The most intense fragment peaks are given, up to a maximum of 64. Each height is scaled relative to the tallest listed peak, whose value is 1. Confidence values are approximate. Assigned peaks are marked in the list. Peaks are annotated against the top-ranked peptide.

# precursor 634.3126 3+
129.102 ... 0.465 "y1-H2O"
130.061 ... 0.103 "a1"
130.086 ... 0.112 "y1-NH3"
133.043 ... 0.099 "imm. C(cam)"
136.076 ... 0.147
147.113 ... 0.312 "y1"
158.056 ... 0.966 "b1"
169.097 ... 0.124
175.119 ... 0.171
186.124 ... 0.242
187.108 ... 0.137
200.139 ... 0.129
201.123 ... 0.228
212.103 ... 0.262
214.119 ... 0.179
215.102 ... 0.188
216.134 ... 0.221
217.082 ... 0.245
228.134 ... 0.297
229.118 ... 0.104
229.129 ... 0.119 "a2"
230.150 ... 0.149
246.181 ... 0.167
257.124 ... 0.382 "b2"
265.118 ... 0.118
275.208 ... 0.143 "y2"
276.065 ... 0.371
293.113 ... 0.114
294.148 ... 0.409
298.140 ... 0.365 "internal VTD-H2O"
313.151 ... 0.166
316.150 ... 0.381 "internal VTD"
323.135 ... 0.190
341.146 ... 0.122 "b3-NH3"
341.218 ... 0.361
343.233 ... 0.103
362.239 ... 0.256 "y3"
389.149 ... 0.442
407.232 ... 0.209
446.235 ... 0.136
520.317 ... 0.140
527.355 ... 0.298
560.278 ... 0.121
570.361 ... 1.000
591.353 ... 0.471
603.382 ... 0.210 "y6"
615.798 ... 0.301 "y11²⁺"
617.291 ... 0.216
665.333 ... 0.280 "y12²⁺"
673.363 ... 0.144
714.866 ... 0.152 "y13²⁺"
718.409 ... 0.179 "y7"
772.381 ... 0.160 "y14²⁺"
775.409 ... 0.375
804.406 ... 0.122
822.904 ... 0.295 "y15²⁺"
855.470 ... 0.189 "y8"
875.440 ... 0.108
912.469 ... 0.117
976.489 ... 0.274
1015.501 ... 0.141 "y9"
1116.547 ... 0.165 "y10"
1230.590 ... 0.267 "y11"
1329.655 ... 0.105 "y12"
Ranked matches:
* (carb)-NVTDVVNTC(cam)HDAGISKK 99%
PTMs: carbamylation on the N-terminus and carbamidomethylation on C9
Formula: C77H129N25O29S
Calculated mass: 1899.9109 Da
Precursor error: +2.7 ppm
Protein's organism: Homo sapiens

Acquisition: The biological material was derived from Homo sapiens. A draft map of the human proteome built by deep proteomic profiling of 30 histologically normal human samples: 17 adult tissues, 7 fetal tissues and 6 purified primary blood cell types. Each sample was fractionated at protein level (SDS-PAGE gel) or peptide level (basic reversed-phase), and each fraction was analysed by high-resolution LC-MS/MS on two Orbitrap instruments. Sample details: clinical group: histologically normal; time: adult; material: CD4+ T cells; extract: basic reversed-phase peptide fractionation; method: basic reversed-phase fractionation, LTQ Orbitrap Elite; fraction: 14. Protease for the digest: trypsin. Tandem mass spectra were obtained by HCD.